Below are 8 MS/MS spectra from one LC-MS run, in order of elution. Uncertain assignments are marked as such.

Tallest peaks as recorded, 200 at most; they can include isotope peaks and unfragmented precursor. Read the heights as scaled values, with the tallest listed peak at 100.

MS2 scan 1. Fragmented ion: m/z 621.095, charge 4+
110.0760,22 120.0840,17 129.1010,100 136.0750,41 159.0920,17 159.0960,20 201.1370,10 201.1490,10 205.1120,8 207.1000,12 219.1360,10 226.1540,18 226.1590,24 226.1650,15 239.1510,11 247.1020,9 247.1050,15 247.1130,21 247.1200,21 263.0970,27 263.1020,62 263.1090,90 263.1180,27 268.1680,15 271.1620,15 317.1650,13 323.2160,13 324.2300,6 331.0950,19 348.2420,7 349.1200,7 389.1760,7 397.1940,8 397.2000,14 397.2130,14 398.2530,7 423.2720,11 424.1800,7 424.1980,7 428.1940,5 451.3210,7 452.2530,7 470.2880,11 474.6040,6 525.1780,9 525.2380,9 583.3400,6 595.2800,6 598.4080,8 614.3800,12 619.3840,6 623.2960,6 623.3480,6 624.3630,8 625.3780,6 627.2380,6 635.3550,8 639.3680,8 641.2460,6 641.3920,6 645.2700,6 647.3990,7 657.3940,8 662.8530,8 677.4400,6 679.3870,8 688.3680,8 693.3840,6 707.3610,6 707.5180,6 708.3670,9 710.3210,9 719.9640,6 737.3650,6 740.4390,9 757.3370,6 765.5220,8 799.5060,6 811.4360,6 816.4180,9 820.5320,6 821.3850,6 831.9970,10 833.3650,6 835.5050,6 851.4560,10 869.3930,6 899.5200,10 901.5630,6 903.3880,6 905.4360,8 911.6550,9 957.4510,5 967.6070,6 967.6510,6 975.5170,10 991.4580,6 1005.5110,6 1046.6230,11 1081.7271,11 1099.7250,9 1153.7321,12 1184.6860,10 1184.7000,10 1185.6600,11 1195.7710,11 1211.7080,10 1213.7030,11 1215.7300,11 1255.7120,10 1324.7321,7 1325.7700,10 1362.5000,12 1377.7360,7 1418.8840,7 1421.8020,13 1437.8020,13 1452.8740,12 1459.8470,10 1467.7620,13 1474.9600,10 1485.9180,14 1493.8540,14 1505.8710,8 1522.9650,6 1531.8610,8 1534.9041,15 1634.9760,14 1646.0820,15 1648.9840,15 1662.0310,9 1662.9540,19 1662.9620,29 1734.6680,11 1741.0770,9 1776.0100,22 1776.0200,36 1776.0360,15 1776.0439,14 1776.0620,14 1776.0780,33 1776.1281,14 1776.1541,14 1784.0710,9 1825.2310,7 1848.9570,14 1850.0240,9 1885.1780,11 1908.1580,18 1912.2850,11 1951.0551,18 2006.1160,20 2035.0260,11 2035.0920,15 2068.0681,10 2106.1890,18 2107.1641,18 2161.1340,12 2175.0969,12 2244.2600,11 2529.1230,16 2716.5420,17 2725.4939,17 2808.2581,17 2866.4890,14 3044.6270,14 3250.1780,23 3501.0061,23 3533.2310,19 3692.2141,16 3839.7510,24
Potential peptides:
- KPPKPVSKMRMATPLLMQALPM[+15.9949]	60%
- KPPKPVSKMRMATPLLM[+15.9949]QALPM	30%
Too few site-determining ions to place the modification firmly.
Assigned peaks (top candidate): b2+ = 226.1540, y2+ = 263.1090, b3+ = 323.2160, b6++ = 324.2300, b8-NH3++ = 423.2720, b4+ = 451.3210, b20+++ = 740.4390, b15++ = 831.9970, b13+ = 1452.8740, b14-H2O+ = 1531.8610, a15+ = 1634.9760, b15+ = 1662.9540, b16+ = 1776.0360, b18+ = 2035.0920, b19+ = 2106.1890, b19+ isotope = 2107.1641

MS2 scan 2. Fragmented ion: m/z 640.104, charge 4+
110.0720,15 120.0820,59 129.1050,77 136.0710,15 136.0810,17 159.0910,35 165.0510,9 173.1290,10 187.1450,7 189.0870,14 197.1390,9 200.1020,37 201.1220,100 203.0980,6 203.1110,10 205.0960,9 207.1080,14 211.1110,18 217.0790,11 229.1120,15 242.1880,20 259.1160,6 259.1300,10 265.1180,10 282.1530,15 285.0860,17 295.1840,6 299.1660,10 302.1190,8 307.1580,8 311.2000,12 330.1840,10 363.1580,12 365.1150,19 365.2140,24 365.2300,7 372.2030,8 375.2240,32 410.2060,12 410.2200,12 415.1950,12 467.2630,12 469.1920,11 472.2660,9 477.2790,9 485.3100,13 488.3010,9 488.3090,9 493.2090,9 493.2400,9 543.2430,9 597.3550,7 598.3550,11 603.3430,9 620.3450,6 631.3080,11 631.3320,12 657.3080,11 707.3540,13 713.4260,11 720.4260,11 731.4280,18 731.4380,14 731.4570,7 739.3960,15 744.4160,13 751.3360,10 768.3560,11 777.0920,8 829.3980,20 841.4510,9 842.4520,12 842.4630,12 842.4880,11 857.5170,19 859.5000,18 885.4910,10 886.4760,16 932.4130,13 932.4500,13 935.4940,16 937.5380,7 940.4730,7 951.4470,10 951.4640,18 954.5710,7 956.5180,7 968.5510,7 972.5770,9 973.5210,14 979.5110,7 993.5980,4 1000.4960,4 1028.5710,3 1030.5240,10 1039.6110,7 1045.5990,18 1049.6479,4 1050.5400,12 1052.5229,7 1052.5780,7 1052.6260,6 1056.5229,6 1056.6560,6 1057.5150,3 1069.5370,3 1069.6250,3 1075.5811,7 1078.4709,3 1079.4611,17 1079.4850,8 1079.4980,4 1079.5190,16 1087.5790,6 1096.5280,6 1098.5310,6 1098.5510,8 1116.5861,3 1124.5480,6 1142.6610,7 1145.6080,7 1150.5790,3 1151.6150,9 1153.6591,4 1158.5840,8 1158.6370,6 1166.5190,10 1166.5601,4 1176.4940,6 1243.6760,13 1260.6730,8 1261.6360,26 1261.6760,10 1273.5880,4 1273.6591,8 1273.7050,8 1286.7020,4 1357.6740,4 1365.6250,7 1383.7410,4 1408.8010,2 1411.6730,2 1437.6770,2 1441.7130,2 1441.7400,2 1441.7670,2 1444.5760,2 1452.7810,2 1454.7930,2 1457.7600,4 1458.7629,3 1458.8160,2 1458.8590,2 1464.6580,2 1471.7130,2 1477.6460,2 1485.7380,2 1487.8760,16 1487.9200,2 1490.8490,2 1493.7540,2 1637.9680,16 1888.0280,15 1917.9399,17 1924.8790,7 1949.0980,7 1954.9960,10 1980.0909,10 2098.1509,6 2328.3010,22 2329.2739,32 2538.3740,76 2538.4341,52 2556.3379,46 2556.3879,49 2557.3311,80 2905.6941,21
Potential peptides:
- EVAQLKKSADTLWDIQKDLKDL	90%
Theoretical neutral mass: 2556.3799 Da
Bond coverage: 10 of 21
Assigned peaks: W immonium = 159.0910, a2+ = 201.1220, b2-H2O+ = 211.1110, b2+ = 229.1120, b3-H2O+ = 282.1530, y3+ = 375.2240, b4-H2O+ = 410.2060, int LWD = 415.1950, int KDLK = 485.3100, y4+ = 488.3090, y5+ = 603.3430, y6-H2O+ = 713.4260, y6+ = 731.4280, y12++ = 744.4160, y20+++ = 777.0920, y7-H2O+ = 841.4510, y7-NH3+ = 842.4630, y7+ = 859.5000, b9-H2O+ = 937.5380, y8-H2O+ = 954.5710, y8+ = 972.5770, b10-H2O+ = 1052.5780, y9-H2O+ = 1069.6250, y9+ = 1087.5790, b11-H2O+ = 1153.6591, y10+ = 1273.6591, b13-H2O+ = 1452.7810, b17+ = 1954.9960, y20+ = 2329.2739

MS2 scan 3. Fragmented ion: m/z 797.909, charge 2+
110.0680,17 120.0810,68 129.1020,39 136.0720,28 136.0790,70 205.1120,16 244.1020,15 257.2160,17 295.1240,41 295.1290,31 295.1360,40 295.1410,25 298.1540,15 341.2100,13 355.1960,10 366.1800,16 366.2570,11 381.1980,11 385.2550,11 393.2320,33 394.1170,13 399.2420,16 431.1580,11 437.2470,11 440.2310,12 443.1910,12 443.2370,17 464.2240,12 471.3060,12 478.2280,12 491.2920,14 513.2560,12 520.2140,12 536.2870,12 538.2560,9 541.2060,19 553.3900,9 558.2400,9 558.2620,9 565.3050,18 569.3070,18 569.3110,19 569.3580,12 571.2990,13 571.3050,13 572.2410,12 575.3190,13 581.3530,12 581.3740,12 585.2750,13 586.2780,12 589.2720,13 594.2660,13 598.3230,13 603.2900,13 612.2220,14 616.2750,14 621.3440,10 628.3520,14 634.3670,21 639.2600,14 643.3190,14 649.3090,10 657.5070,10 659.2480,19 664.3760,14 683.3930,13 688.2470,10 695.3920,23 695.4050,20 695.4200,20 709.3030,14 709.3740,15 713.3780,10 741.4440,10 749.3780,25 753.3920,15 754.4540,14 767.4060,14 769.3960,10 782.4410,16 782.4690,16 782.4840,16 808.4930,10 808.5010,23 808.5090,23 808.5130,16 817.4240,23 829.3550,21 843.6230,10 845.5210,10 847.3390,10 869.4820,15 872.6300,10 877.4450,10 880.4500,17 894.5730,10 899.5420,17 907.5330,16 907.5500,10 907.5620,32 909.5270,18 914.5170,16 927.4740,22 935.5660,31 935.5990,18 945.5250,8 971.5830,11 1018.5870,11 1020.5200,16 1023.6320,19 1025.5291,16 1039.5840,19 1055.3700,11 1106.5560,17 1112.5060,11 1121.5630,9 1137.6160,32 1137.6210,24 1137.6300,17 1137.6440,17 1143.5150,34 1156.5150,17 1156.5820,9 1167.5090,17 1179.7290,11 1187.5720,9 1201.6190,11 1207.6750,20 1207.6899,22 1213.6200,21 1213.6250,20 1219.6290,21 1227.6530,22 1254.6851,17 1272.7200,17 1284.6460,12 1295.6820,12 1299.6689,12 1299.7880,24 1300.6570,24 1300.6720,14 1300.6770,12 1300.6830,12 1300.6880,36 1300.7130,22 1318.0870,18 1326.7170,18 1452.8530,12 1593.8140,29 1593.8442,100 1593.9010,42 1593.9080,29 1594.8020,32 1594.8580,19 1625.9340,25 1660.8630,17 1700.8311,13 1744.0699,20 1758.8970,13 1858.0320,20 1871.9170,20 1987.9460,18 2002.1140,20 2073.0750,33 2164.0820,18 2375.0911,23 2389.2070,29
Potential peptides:
- LPKEINLVDDYFE	90%
Theoretical neutral mass: 1593.7926 Da
Bond coverage: 5 of 12
Assigned peaks: F immonium = 120.0810, y2+ = 295.1290, b10++ = 569.3110, y5+ = 688.2470, b6+ = 695.4050, b7+ = 808.5010, b8+ = 907.5620, b10+ = 1137.6160, b11+ = 1300.6720, precursor+ = 1594.8020

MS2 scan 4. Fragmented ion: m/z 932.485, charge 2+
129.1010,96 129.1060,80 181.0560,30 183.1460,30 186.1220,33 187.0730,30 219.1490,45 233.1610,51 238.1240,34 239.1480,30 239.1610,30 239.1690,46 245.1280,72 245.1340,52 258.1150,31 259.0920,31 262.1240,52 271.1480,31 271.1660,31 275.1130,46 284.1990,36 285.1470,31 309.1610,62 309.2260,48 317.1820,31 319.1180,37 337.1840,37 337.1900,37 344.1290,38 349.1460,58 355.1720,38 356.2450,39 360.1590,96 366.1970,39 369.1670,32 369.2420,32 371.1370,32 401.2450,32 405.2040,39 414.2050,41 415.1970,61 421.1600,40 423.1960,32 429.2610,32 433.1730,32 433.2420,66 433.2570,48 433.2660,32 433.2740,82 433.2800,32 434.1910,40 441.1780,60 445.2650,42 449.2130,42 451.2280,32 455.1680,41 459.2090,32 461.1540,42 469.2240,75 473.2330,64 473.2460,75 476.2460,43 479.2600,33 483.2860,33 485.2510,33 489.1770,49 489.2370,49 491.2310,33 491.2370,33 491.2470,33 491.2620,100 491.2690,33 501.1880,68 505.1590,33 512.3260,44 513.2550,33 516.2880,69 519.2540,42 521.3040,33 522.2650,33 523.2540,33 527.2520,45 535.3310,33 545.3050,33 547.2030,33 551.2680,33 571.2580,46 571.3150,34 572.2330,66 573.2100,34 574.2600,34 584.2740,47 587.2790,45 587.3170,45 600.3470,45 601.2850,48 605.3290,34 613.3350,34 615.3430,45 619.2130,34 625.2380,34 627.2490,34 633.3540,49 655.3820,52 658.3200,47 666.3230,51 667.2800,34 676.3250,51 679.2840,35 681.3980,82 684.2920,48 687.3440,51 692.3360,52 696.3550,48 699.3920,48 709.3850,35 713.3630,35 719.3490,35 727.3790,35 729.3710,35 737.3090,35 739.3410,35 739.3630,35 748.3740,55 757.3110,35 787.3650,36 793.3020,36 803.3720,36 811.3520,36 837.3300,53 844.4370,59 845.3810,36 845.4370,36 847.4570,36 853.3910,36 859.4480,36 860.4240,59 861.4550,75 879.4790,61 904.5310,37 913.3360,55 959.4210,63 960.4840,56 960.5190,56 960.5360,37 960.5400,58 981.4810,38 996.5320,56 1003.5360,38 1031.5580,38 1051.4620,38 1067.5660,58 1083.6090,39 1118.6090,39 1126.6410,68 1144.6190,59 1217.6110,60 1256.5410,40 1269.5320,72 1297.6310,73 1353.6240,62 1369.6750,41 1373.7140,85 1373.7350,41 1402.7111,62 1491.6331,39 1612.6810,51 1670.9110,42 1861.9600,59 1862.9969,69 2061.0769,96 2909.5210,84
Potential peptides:
- FNSGKVDIVAINDPFID	99%
Theoretical neutral mass: 1862.9414 Da
Bond coverage: 9 of 16
Assigned peaks: b2+ = 262.1240, b3+ = 349.1460, y4-H2O+ = 473.2330, y4+ = 491.2620, b10++ = 516.2880, b6-H2O+ = 615.3430, b6+ = 633.3540, b13++ = 687.3440, b14-NH3++ = 727.3790, b7+ = 748.3740, b8-NH3+ = 844.4370, b8-NH3+ isotope = 845.4370, b8+ = 861.4550, b9+ = 960.5190, y9+ = 1003.5360, b10+ = 1031.5580, b11-H2O+ = 1126.6410, b11+ = 1144.6190, b13+ = 1373.7140

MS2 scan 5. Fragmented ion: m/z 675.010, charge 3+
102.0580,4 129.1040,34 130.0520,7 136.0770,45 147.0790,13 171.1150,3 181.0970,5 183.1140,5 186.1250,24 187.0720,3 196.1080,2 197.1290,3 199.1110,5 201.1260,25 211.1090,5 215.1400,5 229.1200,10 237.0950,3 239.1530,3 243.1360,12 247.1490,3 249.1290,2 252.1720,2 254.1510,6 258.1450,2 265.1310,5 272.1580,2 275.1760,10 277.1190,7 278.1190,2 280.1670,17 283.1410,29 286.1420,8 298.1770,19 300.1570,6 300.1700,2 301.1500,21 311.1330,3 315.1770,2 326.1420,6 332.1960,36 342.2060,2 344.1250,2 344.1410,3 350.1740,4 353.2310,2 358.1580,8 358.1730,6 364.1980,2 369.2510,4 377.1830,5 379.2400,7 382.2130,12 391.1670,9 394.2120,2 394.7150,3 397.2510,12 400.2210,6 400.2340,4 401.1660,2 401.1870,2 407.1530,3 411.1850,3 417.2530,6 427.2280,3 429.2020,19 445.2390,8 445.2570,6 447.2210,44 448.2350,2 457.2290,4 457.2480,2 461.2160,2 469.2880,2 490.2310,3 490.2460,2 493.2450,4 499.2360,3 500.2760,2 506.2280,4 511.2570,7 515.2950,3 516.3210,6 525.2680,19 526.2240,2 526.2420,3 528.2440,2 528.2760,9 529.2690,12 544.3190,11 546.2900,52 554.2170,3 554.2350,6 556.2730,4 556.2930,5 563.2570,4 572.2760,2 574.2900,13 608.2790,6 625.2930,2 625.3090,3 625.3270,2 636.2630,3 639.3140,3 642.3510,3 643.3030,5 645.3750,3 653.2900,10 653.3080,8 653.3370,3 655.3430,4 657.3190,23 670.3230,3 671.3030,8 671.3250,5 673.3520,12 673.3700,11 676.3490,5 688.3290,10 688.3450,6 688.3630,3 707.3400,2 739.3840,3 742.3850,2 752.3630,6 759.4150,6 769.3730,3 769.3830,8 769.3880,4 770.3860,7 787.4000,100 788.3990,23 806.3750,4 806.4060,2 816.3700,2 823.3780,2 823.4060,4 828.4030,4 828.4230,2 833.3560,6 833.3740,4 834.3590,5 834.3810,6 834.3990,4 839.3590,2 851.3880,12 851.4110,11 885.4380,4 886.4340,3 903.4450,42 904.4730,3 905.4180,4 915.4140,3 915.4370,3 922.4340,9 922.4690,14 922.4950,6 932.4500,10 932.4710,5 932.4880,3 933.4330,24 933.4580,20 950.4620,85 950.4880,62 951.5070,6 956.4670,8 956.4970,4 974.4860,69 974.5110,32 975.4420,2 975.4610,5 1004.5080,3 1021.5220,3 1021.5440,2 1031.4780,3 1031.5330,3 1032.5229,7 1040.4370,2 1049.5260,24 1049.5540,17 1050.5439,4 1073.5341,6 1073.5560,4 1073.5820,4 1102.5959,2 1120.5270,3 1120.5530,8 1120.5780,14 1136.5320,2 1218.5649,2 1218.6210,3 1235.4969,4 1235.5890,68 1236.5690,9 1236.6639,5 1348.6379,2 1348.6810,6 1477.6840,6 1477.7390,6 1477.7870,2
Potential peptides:
- VPTVFENYVADIEVDGKQ	95%
Theoretical neutral mass: 2021.9946 Da
Bond coverage: 16 of 17
Assigned peaks: E immonium = 102.0580, y1-NH3+ = 130.0520, Y immonium = 136.0770, y1+ = 147.0790, int VA = 171.1150, int PT-H2O = 181.0970, int TV-H2O = 183.1140, int GK = 186.1250, int AD = 187.0720, b2+ = 197.1290, int PT = 199.1110, int TV = 201.1260, int IE-CO = 215.1400, int DI = 229.1200, int IE = 243.1360, int VF = 247.1490, int FE-CO = 249.1290, y2-NH3+ = 258.1450, y5-NH3++ = 265.1310, y2+ = 275.1760, int FE = 277.1190, int NY = 278.1190, b3-H2O+ = 280.1670, int VAD = 286.1420, b3+ = 298.1770, int ADI = 300.1570, int DGK = 301.1500, y3-NH3+ = 315.1770, y3+ = 332.1960, int IEV = 342.2060, int EVD = 344.1410, int DIE = 358.1580, a4+ = 369.2510, int NYV = 377.1830, b4-H2O+ = 379.2400, int FEN = 391.1670, y7++ = 394.7150, b4+ = 397.2510, int VDGK = 400.2210, int EVDG = 401.1660, int ENY = 407.1530, y4-H2O+ = 429.2020, int PTVF = 445.2390, y4+ = 447.2210, int DIEV = 457.2290, int VFEN = 490.2310, int ENYV = 506.2280, a5+ = 516.3210, y5-H2O+ = 528.2760, y5-NH3+ = 529.2690, b5+ = 544.3190, y5+ = 546.2900, int FENY = 554.2350, int PTVFE = 574.2900, b6-H2O+ = 655.3430, y6-H2O+ = 657.3190, b6+ = 673.3520, int PTVFEN = 688.3290, a7+ = 759.4150, b7-H2O+ = 769.3880, b7+ = 787.4000, b7+ isotope = 788.3990, y8-H2O+ = 885.4380, y8-H2O+ isotope = 886.4340, y8+ = 903.4450, y16-NH3++ = 905.4180, a8+ = 922.4690, b8-H2O+ = 932.4500, b8-NH3+ = 933.4330, b8+ = 950.4620, y9-H2O+ = 956.4670, y9+ = 974.4860, a9+ = 1021.5440, b9-H2O+ = 1031.5330, b9-NH3+ = 1032.5229, b9+ = 1049.5260, b9+ isotope = 1050.5439, y10+ = 1073.5560, b10-H2O+ = 1102.5959, b10+ = 1120.5780, b11-NH3+ = 1218.5649, y11-H2O+ = 1218.6210, b11+ = 1235.5890, y11+ = 1236.5690, b12+ = 1348.6810, b13+ = 1477.7390

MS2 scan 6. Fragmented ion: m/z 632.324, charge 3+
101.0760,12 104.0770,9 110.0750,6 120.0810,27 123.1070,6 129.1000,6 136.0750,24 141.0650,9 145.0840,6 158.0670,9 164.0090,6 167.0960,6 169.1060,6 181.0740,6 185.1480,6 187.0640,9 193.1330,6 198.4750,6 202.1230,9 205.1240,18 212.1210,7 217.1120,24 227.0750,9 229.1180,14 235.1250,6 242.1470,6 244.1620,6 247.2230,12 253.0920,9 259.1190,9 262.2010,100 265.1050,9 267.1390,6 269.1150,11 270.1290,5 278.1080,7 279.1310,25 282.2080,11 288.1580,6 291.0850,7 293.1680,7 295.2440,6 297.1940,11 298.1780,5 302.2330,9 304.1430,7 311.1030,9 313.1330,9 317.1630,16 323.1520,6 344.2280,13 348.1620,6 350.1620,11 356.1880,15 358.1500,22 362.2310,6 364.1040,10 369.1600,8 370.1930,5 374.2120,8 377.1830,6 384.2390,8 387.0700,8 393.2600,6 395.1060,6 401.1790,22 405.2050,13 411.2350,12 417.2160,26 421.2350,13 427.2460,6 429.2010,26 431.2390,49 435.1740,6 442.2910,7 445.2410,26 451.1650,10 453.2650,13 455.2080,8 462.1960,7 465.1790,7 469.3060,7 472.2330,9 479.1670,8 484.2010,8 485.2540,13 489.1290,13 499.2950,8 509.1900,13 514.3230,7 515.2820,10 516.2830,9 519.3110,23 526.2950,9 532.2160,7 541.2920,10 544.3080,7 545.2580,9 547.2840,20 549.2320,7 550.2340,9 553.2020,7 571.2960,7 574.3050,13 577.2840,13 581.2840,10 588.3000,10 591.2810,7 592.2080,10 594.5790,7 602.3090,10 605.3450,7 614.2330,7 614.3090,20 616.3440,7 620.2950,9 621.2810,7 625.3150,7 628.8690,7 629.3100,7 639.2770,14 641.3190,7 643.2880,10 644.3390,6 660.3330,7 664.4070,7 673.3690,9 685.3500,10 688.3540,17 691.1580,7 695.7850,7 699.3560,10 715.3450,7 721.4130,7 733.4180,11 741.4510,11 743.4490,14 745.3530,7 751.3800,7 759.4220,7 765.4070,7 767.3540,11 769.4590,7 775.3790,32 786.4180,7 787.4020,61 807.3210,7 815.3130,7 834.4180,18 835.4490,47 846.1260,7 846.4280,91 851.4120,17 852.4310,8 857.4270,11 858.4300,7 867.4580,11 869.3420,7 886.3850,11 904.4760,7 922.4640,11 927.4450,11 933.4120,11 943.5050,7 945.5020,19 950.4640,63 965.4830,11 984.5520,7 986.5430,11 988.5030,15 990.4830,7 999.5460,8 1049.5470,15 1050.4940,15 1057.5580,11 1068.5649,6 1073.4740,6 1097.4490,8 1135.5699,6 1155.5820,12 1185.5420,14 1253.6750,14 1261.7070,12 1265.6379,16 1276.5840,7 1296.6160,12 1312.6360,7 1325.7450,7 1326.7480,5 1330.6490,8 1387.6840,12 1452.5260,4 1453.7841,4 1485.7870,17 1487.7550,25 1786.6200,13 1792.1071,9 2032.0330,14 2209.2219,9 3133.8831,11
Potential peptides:
- VPTVFENYVADIEVDGK	90%
Theoretical neutral mass: 1893.9360 Da
Bond coverage: 8 of 16
Assigned peaks: F immonium = 120.0810, Y immonium = 136.0750, b3+ = 298.1780, int NYV = 377.1830, int ADIE = 429.2010, b5-H2O+ = 526.2950, b5+ = 544.3080, y5+ = 547.2840, b6+ = 673.3690, a7+ = 759.4220, y7+ = 775.3790, b7+ = 787.4020, y8+ = 846.4280, y9-H2O+ = 927.4450, b8-NH3+ = 933.4120, y9+ = 945.5020, b8+ = 950.4640, b9+ = 1049.5470, b12-H2O+ = 1330.6490

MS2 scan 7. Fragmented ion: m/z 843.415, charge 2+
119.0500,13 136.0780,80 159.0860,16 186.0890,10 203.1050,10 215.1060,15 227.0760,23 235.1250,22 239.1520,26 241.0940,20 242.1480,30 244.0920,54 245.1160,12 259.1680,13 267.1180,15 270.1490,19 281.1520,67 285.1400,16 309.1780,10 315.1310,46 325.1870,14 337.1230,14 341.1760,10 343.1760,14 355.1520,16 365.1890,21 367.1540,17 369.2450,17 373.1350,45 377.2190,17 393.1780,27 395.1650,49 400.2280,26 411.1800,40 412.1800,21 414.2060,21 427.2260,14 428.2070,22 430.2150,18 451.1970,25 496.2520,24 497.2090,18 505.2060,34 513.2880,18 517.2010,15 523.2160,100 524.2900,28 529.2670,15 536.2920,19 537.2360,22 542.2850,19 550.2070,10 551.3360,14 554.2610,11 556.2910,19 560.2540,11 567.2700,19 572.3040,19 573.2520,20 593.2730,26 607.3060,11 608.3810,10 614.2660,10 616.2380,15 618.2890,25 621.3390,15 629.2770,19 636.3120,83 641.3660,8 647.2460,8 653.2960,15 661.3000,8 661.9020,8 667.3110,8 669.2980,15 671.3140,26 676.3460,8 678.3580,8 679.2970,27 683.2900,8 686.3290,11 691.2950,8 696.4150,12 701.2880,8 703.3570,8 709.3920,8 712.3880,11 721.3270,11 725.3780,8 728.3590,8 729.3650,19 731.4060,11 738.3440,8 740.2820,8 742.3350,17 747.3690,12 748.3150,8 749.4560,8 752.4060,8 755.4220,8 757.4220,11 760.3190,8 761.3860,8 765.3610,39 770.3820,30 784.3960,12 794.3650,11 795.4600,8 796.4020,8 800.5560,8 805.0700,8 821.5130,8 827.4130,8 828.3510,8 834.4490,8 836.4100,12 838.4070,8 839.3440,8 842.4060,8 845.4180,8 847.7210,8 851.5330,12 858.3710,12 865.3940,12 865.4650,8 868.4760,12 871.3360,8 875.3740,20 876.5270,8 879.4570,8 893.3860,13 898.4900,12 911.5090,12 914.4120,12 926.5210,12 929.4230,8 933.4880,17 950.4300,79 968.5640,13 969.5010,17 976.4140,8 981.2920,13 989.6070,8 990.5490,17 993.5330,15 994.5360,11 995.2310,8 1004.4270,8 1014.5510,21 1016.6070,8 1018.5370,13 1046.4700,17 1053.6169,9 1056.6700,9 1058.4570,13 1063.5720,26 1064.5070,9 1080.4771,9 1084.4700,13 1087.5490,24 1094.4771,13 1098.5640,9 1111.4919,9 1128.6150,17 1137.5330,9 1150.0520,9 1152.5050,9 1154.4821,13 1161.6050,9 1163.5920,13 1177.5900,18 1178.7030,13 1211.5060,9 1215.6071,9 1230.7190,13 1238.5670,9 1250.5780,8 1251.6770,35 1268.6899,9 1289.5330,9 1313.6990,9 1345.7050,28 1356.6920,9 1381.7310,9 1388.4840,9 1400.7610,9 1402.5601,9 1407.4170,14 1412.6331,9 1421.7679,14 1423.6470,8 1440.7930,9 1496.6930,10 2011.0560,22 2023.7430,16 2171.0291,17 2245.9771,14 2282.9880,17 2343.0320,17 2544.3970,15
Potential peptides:
- [-17.0265]-QPGEQLEQGIQDVYV	99%
Theoretical neutral mass: 1684.7944 Da
Bond coverage: 7 of 14
Assigned peaks: Y immonium = 136.0780, y2+ = 281.1520, int GEQ = 315.1310, b4+ = 395.1650, int PGEQ = 412.1800, int GIQD = 414.2060, b5-H2O+ = 505.2060, b5+ = 523.2160, b6-H2O+ = 618.2890, b6+ = 636.3120, b7-NH3+ = 748.3150, b7+ = 765.3610, b8-H2O+ = 875.3740, b8+ = 893.3860, b9+ = 950.4300, b10-NH3+ = 1046.4700, y10+ = 1163.5920, b12-NH3+ = 1289.5330

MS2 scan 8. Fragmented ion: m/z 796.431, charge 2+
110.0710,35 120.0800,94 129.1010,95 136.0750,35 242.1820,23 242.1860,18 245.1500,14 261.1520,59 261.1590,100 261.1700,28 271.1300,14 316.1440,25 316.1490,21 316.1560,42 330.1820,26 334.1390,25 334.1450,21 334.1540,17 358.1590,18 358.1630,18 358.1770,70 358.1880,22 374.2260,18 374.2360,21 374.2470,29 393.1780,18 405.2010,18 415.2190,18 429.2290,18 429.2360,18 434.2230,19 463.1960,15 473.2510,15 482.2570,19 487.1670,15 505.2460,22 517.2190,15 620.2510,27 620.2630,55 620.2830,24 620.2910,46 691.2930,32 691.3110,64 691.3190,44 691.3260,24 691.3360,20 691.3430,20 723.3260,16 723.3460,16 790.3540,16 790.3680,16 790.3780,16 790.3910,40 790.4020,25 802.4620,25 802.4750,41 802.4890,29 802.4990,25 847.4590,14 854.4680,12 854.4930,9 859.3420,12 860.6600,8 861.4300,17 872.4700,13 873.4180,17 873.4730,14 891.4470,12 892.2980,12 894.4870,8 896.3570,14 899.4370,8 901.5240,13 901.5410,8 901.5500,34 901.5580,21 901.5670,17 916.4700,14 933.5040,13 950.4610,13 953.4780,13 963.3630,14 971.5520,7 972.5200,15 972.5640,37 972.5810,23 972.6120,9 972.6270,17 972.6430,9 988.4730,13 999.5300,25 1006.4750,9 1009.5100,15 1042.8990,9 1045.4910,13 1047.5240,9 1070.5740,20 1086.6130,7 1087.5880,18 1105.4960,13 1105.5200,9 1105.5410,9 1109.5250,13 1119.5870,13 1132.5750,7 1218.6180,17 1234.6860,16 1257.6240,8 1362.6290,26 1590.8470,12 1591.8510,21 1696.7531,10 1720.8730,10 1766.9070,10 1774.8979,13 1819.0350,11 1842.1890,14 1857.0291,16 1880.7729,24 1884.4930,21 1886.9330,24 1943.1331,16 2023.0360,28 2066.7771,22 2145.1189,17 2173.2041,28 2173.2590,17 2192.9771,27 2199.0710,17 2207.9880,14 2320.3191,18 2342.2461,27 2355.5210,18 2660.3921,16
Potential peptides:
- [-17.0265]-QFVFDAVTDVIIKN	99%
Theoretical neutral mass: 1590.8294 Da
Bond coverage: 10 of 13
Assigned peaks: F immonium = 120.0800, y2+ = 261.1590, int VTD = 316.1490, a3+ = 330.1820, int FDA = 334.1390, b3+ = 358.1770, y3+ = 374.2360, int VTDV = 415.2190, int TDVI = 429.2360, b4+ = 505.2460, b5+ = 620.2630, b6+ = 691.3110, b7+ = 790.3780, y7+ = 802.4620, b8-H2O+ = 873.4180, b8+ = 891.4470, y8+ = 901.5500, y9+ = 972.5640, b9-H2O+ = 988.4730, b9+ = 1006.4750, y10-NH3+ = 1070.5740, y10+ = 1087.5880, b10+ = 1105.5200, b11+ = 1218.6180, y11+ = 1234.6860, precursor+ = 1591.8510

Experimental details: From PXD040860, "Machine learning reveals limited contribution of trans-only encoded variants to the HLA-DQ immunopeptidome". The specimen is from Homo sapiens. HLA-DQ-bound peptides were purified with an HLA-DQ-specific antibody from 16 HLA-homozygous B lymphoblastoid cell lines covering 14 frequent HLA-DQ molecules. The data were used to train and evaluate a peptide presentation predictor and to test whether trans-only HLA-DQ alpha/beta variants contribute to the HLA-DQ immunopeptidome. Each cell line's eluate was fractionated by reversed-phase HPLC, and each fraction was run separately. Sample details: run type: fraction series; strain: IHW09063; material: HLA-homozygous B lymphoblastoid cells; medium: RPMI with 15% fetal bovine serum and sodium pyruvate; extract: HLA-DQ-bound peptides (SPVL3 antibody affinity eluate); fraction: RP-HPLC fraction 25. There was no protease digestion in this experiment. The experiment used TripleTOF 5600 as its mass spectrometer.